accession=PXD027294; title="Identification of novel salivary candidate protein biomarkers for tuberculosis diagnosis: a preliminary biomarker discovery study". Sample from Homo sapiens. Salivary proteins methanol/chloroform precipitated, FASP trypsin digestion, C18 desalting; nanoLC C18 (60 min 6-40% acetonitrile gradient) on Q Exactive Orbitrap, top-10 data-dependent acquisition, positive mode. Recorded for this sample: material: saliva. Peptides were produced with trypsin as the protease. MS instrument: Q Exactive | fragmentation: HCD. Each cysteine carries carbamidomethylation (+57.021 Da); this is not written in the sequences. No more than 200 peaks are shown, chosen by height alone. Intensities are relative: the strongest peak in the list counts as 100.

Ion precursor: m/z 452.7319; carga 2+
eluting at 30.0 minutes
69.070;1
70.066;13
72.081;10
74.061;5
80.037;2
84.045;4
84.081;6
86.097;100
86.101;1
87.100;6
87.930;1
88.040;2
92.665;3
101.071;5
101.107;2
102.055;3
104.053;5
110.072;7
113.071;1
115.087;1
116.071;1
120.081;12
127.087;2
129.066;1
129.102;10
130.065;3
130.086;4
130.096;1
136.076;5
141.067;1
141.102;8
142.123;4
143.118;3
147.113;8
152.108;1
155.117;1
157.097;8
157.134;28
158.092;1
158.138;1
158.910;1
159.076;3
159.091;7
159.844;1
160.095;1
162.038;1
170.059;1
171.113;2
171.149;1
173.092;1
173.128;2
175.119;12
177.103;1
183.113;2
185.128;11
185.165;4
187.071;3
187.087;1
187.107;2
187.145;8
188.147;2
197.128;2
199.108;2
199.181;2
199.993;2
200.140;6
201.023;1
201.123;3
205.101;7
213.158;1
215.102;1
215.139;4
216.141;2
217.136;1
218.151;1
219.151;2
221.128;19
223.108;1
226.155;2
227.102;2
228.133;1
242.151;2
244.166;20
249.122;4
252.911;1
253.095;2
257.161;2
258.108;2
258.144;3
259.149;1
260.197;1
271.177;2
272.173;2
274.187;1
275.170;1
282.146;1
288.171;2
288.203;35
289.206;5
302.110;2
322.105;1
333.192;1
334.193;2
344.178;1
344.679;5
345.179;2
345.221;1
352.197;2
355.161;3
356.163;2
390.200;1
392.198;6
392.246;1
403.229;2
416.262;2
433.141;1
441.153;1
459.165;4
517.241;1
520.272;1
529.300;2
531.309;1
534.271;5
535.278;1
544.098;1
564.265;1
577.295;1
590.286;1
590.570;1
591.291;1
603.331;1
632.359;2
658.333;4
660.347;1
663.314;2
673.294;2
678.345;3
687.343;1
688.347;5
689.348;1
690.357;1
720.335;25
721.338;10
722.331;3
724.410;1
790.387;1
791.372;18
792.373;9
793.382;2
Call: LAGEMDIR (0.99)
Mods: none | Formula: C37H65N11O13S | Monoisotopic mass: 903.4484 Da | Precursor mass error: +0.9 ppm | Bonds covered: 7 of 7 | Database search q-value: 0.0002 | From protein: Alpha-2-macroglobulin-like protein 1 (A2ML1, A8K2U0) | Protein positions: 1146-1153 | Observed mass: 903.449 Da | Order not fixed by the main ion series: none
Matched peaks: Imm-E-H2O at 84.05, Imm-L/I at 86.10, Imm-L/I isotope at 87.10, Imm-D at 88.04, internal AG-CO at 101.07, Imm-E at 102.06, Imm-M at 104.05, internal AG at 129.07, a2 at 157.13, y1-NH3 at 158.09, a2 isotope at 158.14, internal GE-CO at 159.08, y1 at 175.12, b2 at 185.13, internal GE at 187.07, b3 at 242.15, internal AGE at 258.11, y2-NH3 at 271.18, y2 at 288.20, y2 isotope at 289.21, y3 at 403.23, internal GEMD at 433.14, y4-NH3 at 517.24, y4 at 534.27, y4 isotope at 535.28, y5 at 663.31, y6 at 720.34, y6 isotope at 721.34, y7 at 791.37, y7 isotope at 792.37, y7 2nd isotope at 793.38